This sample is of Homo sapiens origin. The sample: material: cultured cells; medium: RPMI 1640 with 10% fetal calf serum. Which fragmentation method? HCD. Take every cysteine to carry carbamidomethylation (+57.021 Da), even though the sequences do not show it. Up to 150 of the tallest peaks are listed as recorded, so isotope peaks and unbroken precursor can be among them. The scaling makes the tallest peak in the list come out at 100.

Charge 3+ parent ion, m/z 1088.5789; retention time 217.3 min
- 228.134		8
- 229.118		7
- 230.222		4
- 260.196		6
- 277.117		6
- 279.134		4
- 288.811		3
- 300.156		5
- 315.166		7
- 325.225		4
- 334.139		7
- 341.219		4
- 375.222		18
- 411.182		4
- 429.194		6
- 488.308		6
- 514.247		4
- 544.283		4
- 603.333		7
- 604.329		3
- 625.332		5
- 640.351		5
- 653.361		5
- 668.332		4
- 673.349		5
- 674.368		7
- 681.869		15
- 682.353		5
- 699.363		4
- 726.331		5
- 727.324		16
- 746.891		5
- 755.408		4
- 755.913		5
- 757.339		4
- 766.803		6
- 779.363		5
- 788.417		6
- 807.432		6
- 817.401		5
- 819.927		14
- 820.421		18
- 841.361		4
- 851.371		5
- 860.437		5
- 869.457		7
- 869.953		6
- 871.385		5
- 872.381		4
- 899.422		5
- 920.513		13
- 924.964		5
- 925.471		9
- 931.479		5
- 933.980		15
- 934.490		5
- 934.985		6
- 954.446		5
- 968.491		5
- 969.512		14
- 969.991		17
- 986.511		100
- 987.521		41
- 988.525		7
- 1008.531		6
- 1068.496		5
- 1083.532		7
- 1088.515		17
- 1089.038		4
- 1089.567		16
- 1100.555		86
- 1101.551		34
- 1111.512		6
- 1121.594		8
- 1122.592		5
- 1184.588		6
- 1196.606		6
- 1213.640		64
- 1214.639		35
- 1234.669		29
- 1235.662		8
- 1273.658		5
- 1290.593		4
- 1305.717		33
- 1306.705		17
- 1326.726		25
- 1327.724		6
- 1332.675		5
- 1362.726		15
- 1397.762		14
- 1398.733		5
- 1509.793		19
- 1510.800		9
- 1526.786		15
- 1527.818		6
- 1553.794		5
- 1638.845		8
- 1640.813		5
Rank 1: LNLIHSEISNLAGFEVEAIINPTNADIDLK
Assignment confidence: high
Mass error: +1.9 ppm; Explained intensity: 76%; Cleavages seen: 22 of 29
What each peak is: 228.134 (b2) | 229.118 (EV internal) | 260.196 (y2) | 277.117 (FE internal) | 300.156 (VEA internal) | 315.166 (ISN internal) | 334.139 (GFE internal) | 341.219 (b3) | 375.222 (y3) | 429.194 (EVEA internal) | 488.308 (y4) | 603.333 (y5) | 653.361 (b12++) | 673.349 (b13-NH3++) | 674.368 (y6) | 681.869 (b13++) | 746.891 (b14-NH3++) | 755.408 (b14++) | 755.913 (b14++ iso1) | 788.417 (y7) | 807.432 (b7) | 819.927 (b15++) | 820.421 (b15++ iso1) | 869.457 (b16++) | 869.953 (b16++ iso1) | 920.513 (b8) | 924.964 (b17-H2O++) | 925.471 (b17-NH3++) | 933.980 (b17++) | 934.490 (b17++ iso1) | 934.985 (b17++ iso2) | 968.491 (y9-H2O) | 969.512 (b18++) | 986.511 (y9) | 987.521 (y9 iso1) | 988.525 (y9 iso2) | 1083.532 (y10-NH3) | 1100.555 (y10) | 1101.551 (y10 iso1) | 1121.594 (b10) | 1122.592 (b10 iso1) | 1196.606 (y11-NH3) | 1213.640 (y11) | 1214.639 (y11 iso1) | 1234.669 (b11) | 1235.662 (b11 iso1) | 1305.717 (b12) | 1326.726 (y12) | 1327.724 (y12 iso1) | 1362.726 (b13) | 1397.762 (y13) | 1509.793 (b14) | 1510.800 (b14 iso1) | 1526.786 (y14) | 1638.845 (b15)